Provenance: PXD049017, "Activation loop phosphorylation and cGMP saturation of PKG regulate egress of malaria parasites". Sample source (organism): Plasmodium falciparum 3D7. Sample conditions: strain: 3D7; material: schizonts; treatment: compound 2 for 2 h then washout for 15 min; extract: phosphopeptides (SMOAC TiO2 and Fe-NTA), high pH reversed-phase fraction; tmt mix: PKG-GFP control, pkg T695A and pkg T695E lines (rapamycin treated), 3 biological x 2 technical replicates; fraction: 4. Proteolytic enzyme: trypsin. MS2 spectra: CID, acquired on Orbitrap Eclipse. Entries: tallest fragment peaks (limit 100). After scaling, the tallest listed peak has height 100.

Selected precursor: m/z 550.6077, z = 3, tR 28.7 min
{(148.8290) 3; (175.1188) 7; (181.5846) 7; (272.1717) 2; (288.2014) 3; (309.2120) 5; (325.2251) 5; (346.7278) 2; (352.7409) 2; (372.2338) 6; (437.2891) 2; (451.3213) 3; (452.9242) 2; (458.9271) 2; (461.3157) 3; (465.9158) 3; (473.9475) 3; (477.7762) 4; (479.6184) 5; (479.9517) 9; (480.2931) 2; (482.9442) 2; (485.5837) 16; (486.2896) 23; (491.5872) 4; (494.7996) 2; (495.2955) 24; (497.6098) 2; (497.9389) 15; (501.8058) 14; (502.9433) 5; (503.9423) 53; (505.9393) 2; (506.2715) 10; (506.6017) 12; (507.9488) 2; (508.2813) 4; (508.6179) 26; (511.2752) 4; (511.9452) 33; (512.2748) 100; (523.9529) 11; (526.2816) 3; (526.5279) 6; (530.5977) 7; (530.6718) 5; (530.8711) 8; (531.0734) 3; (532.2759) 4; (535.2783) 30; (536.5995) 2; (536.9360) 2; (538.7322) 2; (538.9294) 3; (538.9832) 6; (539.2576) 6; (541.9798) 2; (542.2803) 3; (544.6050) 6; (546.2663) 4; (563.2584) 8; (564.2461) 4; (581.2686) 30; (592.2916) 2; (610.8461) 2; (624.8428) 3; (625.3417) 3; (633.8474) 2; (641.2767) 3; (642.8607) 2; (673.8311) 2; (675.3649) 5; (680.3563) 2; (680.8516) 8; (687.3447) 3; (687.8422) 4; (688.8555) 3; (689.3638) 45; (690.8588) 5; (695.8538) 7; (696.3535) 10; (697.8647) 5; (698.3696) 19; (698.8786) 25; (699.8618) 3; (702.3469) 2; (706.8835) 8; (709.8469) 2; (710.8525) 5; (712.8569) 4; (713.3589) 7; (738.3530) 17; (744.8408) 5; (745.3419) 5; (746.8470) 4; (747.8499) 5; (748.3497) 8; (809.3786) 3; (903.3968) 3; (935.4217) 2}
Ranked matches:
1. (+304.21)-RRGS(+79.97)LDNYER | very high, 99%
Mods: a TMTpro tag on the N-terminus and phosphorylation on S4
Monoisotopic mass: 1648.8007 Da
Precursor mass error: +0.3 ppm
Matched intensity: 24%
Cleavages seen: 6 of 9
From protein: RNA-binding protein, putative (PF3D7_1004400, Q8IJZ3)
Precursor neutral mass: 1648.801 Da
Assignments:
  175.12 y(1)
  309.21 b(2)^2
  372.23 b(4)-H3PO4^2
  461.32 b(1)
  486.29 b(6)-H3PO4^2
  535.28 b(6)^2
  544.61 p-H2O^3
  546.27 y(9)-H3PO4^2
  563.26 y(4)-H2O
  564.25 y(4)-NH3
  581.27 y(4)
  624.84 b(8)-H3PO4^2
  625.34 b(8)-H3PO4^2+i
  673.83 b(8)^2
  689.36 b(9)-H3PO4^2
  738.35 b(9)^2
  809.38 y(6)
  935.42 y(8)-H3PO4